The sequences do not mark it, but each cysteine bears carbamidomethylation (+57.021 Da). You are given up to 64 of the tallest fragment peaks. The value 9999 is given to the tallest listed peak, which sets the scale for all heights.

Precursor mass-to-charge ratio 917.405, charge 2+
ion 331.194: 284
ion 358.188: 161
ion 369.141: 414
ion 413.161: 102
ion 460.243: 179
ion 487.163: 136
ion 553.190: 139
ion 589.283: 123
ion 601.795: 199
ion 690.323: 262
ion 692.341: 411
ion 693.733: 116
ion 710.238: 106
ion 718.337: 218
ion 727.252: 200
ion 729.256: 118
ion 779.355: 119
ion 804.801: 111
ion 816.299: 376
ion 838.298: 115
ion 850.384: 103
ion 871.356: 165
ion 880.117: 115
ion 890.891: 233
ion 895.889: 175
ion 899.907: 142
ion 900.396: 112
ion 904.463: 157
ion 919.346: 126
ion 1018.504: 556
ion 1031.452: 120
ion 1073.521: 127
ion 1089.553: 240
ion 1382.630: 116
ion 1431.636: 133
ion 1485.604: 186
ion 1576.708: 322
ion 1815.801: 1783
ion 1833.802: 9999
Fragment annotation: y3 at 331.194 | b3-H2O at 369.141 | y4 at 460.243 | y5 at 589.283 | y6 at 690.323 | b6-H2O at 727.252 | y13-H2O++ at 779.355 | b7 at 816.299 | y7 at 904.463 | y8 at 1018.504 | y9 at 1089.553 | b12-H2O at 1485.604 | prec at 1833.802
Peptide candidates:
1) EEQDNEANK(hib)TEEPSK (confidence 90%)
Elemental formula: C73H116N20O35
Calculated mass: 1832.7912 Da
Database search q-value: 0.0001
Protein: Broad substrate specificity ATP-binding cassette transporter ABCG2 (Abcg2, Q7TMS5)
Residues: 309-323
Organism: Mus musculus

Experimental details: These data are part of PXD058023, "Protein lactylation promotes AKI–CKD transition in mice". The sample material stems from Mus musculus. Proteins were subjected to digestion with trypsin. Note that the instrument was timsTOF Pro. Charge deconvolution was applied to those fragments whose charge was readable.